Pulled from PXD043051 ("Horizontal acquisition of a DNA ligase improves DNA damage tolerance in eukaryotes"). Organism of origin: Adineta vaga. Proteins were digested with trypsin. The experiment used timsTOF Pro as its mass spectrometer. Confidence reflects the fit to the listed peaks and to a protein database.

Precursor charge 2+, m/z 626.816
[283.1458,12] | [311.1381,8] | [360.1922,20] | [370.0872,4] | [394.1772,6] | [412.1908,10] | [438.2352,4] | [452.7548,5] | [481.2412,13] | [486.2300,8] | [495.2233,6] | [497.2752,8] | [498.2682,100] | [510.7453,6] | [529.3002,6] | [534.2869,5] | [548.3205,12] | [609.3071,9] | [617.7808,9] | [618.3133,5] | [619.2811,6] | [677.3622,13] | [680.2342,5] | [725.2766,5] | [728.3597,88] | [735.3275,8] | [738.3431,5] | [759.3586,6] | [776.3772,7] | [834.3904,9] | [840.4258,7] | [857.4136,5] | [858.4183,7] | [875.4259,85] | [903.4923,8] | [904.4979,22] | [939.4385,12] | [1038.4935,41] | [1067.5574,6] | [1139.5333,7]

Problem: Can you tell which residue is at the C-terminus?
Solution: Arginine, R.

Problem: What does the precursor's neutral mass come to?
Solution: Multiplying (m/z − 1.00728) by 2 gives a neutral mass of 1251.617 Da.

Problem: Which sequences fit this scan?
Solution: LTYFTEPPER, probability 99%

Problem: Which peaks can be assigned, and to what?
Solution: 283.1458 -> int(YF-CO), 311.1381 -> int(YF), 360.1922 -> b_3-H2O, 394.1772 -> int(TYF-H2O), 412.1908 -> int(TYF), 481.2412 -> y_4-NH3, 498.2682 -> y_4, 510.7453 -> y_8-H2O++, 609.3071 -> y_5-H2O, 728.3597 -> y_6, 857.4136 -> y_7-H2O, 875.4259 -> y_7, 1038.4935 -> y_8, 1139.5333 -> y_9

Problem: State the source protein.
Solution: CP-type G domain-containing protein (EDS130_LOCUS11379, A0A814BPA4, Adineta ricciae), residues 367 to 376 (other genes whose proteins hold it: 11).

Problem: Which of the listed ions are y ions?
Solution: y4, y6, y7, y8 and y9.